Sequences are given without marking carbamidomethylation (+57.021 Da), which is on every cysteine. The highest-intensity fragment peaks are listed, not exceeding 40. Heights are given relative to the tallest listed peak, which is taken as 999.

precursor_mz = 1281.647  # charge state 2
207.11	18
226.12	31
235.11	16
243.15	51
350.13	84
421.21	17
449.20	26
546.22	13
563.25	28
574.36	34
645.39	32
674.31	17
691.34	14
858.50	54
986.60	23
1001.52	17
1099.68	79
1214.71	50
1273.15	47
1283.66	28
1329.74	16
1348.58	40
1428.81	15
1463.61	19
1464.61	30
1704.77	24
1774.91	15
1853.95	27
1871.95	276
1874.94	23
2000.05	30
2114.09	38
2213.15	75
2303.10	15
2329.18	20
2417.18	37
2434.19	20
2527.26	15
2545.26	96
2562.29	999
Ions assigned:
m/z 207.11: a2
m/z 235.11: b2
m/z 243.15: int NK
m/z 350.13: b3
m/z 421.21: a4
m/z 449.20: b4
m/z 546.22: b5-NH3
m/z 563.25: b5
m/z 574.36: y6
m/z 645.39: y7
m/z 674.31: b6-NH3
m/z 691.34: b6
m/z 858.50: y10
m/z 986.60: y11
m/z 1099.68: y12
m/z 1214.71: y13
m/z 1273.15: precursor-NH3²⁺
m/z 1329.74: y14
m/z 1348.58: b12
m/z 1428.81: y15
m/z 1463.61: b13
m/z 1704.77: b15
m/z 1774.91: y18
m/z 1853.95: y19-H2O
m/z 1871.95: y19
m/z 2000.05: y20
m/z 2114.09: y21
m/z 2213.15: y22
m/z 2303.10: b23
m/z 2562.29: precursor
Candidates, best first: {"SFDVNKPGCEVDDLKGGVAGGSILK": "99%"}
Modified residues: only the fixed ones
Formula: C110H180N30O38S
Theoretical neutral mass: 2561.2796 Da
Matched intensity: 87%
Bonds covered: 15 of 24
Organism: Nematostella vectensis
Measured neutral mass: 2561.279 Da
Order taken from the database: S1-F2, G8-E10, G16-V18, G20-I23, L24-K25

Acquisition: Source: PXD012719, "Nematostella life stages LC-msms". In terms of species, the sample is from Nematostella vectensis. Proteins were digested with trypsin. Acquisition instrument: Q Exactive. Where isotope peaks gave a fragment's charge, it was converted to its singly charged m/z.